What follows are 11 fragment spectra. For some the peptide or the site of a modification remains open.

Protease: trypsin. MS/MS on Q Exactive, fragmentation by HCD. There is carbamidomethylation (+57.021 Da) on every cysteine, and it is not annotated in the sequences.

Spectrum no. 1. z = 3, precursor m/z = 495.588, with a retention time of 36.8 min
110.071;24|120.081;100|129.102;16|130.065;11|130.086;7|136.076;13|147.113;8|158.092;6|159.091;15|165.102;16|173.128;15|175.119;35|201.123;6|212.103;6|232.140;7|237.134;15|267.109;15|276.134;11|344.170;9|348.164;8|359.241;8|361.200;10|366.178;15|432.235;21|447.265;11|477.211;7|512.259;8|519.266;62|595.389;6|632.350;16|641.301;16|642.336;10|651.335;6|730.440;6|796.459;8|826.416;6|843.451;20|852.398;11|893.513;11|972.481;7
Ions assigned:
| m/z | ion |
|---|---|
| 175.119 | y1 +R |
| 361.200 | y2 +W |
| 432.235 | y3 +A |
| 519.266 | y4 +S |
| 632.350 | y5 +I |
| 843.451 | y7 +PN |
| 972.481 | y8 +E |
| 276.134 | b2 +FQ |
| 512.259 | b4 +VH |
| 641.301 | b5 +E |
| 852.398 | b7 +PN |
| 158.092 | y1-NH3 |
| 344.170 | y2-NH3 |
| 826.416 | y7-NH3 |
| 173.128 | IS-CO internal |
| 201.123 | IS internal |
| 212.103 | PN internal |
| 237.134 | VH internal |
| 267.109 | HE internal |
| 348.164 | VHE-H2O internal |
| 366.178 | VHE internal |
| 110.071 | immonium H |
| 120.081 | immonium F |
| 159.091 | immonium W |
Peptide: FQVHEPNISAWR picked at isotope +1
Probability: 99%

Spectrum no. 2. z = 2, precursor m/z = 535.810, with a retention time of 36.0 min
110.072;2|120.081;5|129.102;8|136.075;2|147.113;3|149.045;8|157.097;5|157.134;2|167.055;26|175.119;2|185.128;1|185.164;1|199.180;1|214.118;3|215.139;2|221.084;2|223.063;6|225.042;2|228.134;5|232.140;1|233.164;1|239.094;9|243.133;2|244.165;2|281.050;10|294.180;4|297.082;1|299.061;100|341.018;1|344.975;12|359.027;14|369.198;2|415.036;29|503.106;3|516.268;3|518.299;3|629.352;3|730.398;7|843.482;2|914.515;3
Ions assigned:
| m/z | ion |
|---|---|
| 175.119 | y1 +R |
| 232.140 | y2 +G |
| 369.198 | y3 +H |
| 516.268 | y4 +F |
| 629.352 | y5 +L |
| 730.398 | y6 +T |
| 843.482 | y7 +L |
| 914.515 | y8 +A |
| 157.097 | b2 +GV |
| 228.134 | b3 +A |
| 129.102 | a2 |
| 110.072 | immonium H |
| 120.081 | immonium F |
Peptide: GVALTLFHGR
Probability: 99%

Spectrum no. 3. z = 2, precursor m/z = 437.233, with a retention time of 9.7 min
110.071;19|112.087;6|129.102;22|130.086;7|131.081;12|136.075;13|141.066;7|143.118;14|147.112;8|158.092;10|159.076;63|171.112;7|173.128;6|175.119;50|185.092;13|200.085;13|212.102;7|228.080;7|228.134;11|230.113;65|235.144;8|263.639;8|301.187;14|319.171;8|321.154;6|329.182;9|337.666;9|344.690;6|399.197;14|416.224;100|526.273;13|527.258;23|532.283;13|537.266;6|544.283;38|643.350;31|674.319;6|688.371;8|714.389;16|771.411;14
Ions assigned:
| m/z | ion |
|---|---|
| 175.119 | y1 +R |
| 319.171 | y3 +GS |
| 416.224 | y4 +P |
| 544.283 | y5 +Q |
| 643.350 | y6 +V |
| 714.389 | y7 +A |
| 771.411 | y8 +G |
| 159.076 | b2 +TG |
| 230.113 | b3 +A |
| 329.182 | b4 +V |
| 158.092 | y1-NH3 |
| 399.197 | y4-NH3 |
| 526.273 | y5-H2O |
| 527.258 | y5-NH3 |
| 263.639 | y5-H2O 2+ |
| 141.066 | b2-H2O |
| 212.102 | b3-H2O |
| 537.266 | b6-NH3 |
| 131.081 | a2 |
| 301.187 | a4 |
| 143.118 | AV-CO internal |
| 171.112 | AV internal |
| 228.134 | VQ internal |
| 112.087 | immonium R-NH3 |
Peptide: TGAVQPGSR picked at isotope +1
Probability: 99%

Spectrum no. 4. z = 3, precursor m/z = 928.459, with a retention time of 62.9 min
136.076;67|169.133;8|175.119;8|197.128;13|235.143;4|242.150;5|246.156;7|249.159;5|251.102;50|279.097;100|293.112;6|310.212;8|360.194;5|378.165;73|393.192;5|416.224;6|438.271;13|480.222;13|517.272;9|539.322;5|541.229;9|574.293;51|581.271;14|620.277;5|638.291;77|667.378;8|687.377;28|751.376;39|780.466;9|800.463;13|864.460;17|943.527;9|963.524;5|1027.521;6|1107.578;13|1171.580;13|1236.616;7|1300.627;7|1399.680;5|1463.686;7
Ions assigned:
| m/z | ion |
|---|---|
| 175.119 | y1 +R |
| 246.156 | y2 +A |
| 393.192 | y3 +M(ox) |
| 480.222 | y4 +S |
| 581.271 | y5 +T |
| 751.376 | y7 +LG |
| 864.460 | y8 +L |
| 1027.521 | y9 +Y |
| 1171.580 | y11 +GS |
| 1300.627 | y12 +E |
| 1463.686 | y13 +Y |
| 279.097 | b2 +DY |
| 378.165 | b3 +V |
| 541.229 | b4 +Y |
| 416.224 | y4-CH4SO |
| 517.272 | y5-CH4SO |
| 574.293 | y6-CH4SO |
| 687.377 | y7-CH4SO |
| 800.463 | y8-CH4SO |
| 963.524 | y9-CH4SO |
| 1107.578 | y11-CH4SO |
| 1236.616 | y12-CH4SO |
| 1399.680 | y13-CH4SO |
| 620.277 | b5-H2O |
| 251.102 | a2 |
| 169.133 | PV-CO internal |
| 197.128 | PV internal |
| 242.150 | LQ internal |
| 293.112 | YE internal |
| 310.212 | PVL internal |
| 360.194 | VYP internal |
| 438.271 | PVLQ internal |
| 539.322 | PVLQT internal |
| 136.076 | immonium Y |
Peptide: DYVYPVLQTGALYEGSYLLGTSM(ox)AR
Probability: 99%

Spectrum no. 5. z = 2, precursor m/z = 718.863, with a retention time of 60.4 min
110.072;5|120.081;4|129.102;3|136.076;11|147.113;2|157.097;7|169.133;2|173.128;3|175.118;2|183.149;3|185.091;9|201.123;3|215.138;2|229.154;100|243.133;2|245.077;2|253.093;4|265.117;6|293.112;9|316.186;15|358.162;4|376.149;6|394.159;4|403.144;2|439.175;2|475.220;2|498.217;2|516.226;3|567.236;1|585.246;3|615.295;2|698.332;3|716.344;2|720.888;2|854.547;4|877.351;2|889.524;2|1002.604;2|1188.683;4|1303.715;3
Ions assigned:
| m/z | ion |
|---|---|
| 229.154 | y2 +PL |
| 316.186 | y3 +S |
| 293.112 | b2 +YE |
| 394.159 | b3 +T |
| 376.149 | b3-H2O |
| 475.220 | b4-H2O |
| 877.351 | b8-H2O |
| 265.117 | a2 |
| 129.102 | VG-CO internal |
| 157.097 | VG internal |
| 173.128 | TV-CO internal |
| 185.091 | SP internal |
| 201.123 | TV internal |
| 215.138 | EL-CO internal |
| 243.133 | EL internal |
| 245.077 | DE internal |
| 358.162 | DEL internal |
| 403.144 | GTDE internal |
| 136.076 | immonium Y |
Peptide: YETVGTDELLSPL
Probability: 70%

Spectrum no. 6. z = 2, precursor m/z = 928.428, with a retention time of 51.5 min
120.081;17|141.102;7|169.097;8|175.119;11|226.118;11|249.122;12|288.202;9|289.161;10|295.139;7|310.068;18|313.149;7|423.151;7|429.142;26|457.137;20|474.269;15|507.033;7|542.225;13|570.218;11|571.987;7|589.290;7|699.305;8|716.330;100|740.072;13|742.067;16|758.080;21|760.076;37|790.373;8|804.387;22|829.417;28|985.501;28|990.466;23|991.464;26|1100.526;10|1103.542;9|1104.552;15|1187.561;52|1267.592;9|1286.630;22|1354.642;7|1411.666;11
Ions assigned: none
Peptide: not identified

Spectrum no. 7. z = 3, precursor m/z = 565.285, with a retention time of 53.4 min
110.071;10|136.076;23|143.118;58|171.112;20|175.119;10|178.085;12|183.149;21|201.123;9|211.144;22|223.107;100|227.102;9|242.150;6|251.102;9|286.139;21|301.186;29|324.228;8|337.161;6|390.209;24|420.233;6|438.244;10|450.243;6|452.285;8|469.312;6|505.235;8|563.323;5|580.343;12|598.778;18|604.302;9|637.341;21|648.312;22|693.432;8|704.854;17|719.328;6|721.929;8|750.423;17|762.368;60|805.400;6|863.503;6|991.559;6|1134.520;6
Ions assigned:
| m/z | ion |
|---|---|
| 175.119 | y1 +R |
| 390.209 | y3 +QS |
| 505.235 | y4 +D |
| 604.302 | y5 +V |
| 719.328 | y6 +D |
| 598.778 | y11 2+ |
| 648.312 | y12 2+ +V |
| 704.854 | y13 2+ +I |
| 762.368 | y14 2+ +D |
| 171.112 | b2 +AV |
| 286.139 | b3 +D |
| 143.118 | a2 |
| 242.150 | GIA internal |
Peptide: AVDIVGIAVDDVDQSR, carrying a sodium ion in place of a proton (+21.982 Da) at an undetermined site
Probability: 90%

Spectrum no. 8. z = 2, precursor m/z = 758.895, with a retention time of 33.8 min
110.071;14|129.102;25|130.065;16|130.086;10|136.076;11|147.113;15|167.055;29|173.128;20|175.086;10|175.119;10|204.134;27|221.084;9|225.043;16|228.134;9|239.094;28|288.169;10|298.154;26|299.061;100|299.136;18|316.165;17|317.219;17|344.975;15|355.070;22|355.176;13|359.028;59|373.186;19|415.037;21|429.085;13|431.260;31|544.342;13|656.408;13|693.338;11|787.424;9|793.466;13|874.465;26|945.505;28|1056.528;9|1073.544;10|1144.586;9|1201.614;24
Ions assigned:
| m/z | ion |
|---|---|
| 147.113 | y1 +K |
| 204.134 | y2 +G |
| 317.219 | y3 +L |
| 431.260 | y4 +N |
| 544.342 | y5 +I |
| 787.424 | y7 +NE |
| 874.465 | y8 +S |
| 945.505 | y9 +A |
| 1073.544 | y10 +Q |
| 1144.586 | y11 +A |
| 1201.614 | y12 +G |
| 316.165 | b2 +LW(ox) |
| 373.186 | b3 +G |
| 129.102 | y1-H2O |
| 130.086 | y1-NH3 |
| 1056.528 | y10-NH3 |
| 693.338 | y13-H2O 2+ |
| 298.154 | b2-H2O |
| 355.176 | b3-H2O |
| 288.169 | a2 |
| 228.134 | IN internal |
Peptide: LW(ox)GAQASNEINLGK
Probability: 75%

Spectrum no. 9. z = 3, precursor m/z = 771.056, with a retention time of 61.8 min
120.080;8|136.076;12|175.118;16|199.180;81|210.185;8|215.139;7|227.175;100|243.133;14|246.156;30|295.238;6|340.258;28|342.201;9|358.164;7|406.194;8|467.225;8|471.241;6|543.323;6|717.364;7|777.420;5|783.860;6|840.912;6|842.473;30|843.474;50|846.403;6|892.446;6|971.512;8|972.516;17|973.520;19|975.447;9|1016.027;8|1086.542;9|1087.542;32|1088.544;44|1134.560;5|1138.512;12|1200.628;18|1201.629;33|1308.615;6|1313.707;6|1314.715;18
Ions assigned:
| m/z | ion |
|---|---|
| 175.118 | y1 +R |
| 467.225 | y3 +YE |
| 717.364 | y5 +HL |
| 846.403 | y6 +E |
| 975.447 | y7 +E |
| 1138.512 | y8 +Y |
| 1308.615 | y9 +K(ac) |
| 783.860 | y11 2+ +EE |
| 227.175 | b2 +LL |
| 340.258 | b3 +L |
| 199.180 | a2 |
| 215.139 | LE-CO internal |
| 243.133 | LE internal |
| 406.194 | LEY internal |
| 136.076 | immonium Y |
Peptide: LLLEYLEEK(ac)YEEHLYER
Probability: 90%

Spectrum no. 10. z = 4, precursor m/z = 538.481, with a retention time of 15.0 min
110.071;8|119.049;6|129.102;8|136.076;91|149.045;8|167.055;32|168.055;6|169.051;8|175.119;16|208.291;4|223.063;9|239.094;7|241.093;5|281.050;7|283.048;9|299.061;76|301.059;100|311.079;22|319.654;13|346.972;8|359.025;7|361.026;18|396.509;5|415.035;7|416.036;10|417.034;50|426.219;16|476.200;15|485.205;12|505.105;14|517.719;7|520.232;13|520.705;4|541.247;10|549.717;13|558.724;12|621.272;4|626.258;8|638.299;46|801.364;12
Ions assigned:
| m/z | ion |
|---|---|
| 175.119 | y1 +R |
| 426.219 | y3 +NH |
| 541.247 | y4 +D |
| 638.299 | y5 +P |
| 319.654 | y5 2+ |
| 801.364 | y6 +Y |
| 485.205 | b9 2+ |
| 558.724 | b10 2+ +M(ox) |
| 626.258 | y10-H2O 2+ |
| 621.272 | b6-H2O |
| 476.200 | b9-H2O 2+ |
| 549.717 | b10-H2O 2+ |
| 110.071 | immonium H |
| 136.076 | immonium Y |
Peptide: PGSPYHDQSM(ox)YAYPDNHR
Probability: 80%
Other contenders: P(ox)GSPYHDQSMYAYPDNHR 10%
Positional isomers that this scan does not fully resolve.

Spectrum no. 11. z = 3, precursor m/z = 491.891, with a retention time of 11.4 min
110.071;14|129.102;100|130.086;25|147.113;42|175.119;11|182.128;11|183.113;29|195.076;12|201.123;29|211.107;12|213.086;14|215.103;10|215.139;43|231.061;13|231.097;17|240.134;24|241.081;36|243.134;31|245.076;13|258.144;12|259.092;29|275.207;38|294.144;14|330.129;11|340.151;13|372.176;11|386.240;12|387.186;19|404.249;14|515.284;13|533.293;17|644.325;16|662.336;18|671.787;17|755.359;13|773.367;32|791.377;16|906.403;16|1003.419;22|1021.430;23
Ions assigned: none
Peptide: no confident match